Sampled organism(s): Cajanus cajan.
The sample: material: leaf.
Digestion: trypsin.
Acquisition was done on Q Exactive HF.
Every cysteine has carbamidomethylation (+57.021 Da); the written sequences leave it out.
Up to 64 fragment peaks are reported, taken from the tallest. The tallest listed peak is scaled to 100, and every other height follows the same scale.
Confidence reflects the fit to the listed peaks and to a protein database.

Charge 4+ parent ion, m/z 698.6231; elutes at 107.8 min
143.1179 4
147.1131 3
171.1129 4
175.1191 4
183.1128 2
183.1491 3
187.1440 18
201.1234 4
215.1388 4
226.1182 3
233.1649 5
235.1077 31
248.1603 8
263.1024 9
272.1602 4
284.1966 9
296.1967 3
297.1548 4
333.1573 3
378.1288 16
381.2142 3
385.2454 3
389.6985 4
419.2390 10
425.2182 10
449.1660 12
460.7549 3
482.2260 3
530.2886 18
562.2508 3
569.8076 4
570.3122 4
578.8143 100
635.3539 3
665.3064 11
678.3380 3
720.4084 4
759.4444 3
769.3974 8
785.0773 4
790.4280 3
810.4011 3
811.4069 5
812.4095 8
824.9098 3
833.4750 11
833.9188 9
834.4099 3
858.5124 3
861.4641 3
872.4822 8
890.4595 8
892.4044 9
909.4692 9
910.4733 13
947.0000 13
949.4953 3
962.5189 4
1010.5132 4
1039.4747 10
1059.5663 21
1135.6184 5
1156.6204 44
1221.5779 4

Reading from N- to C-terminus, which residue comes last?
Lysine [K].

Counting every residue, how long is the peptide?
Its length is 26 residues.

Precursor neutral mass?
Mass (neutral) 2790.463 Da, computed as (m/z − 1.00728) × 4.

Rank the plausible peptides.
DFDALSKDFVTLGLLPPTADKEAVTK
Estimated confidence: near certain, 99%

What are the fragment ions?
578.81	y11(2+)
1156.62	y11
235.11	a2
1059.57	y10
530.29	y10(2+)
187.14	internal-TL-28
378.13	b3
449.17	b4
1039.47	b9
263.10	b2
892.40	b8
284.20	internal-LGL
248.16	y2
201.12	y4-17(2+)
570.31	y11-18(2+) iso1
272.16	internal-ALS
171.11	internal-LG
215.14	internal-TL
569.81	y11-18(2+)
962.52	y9
720.41	y14(2+)
143.12	internal-LG-28
1221.58	b11-18
861.46	y8
562.25	b5
790.43	y7
482.23	internal-PPTAD
635.35	y12(2+)
147.11	y1
385.25	internal-TLGL

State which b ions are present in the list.
b2, b3, b4, b5, b8 and b9.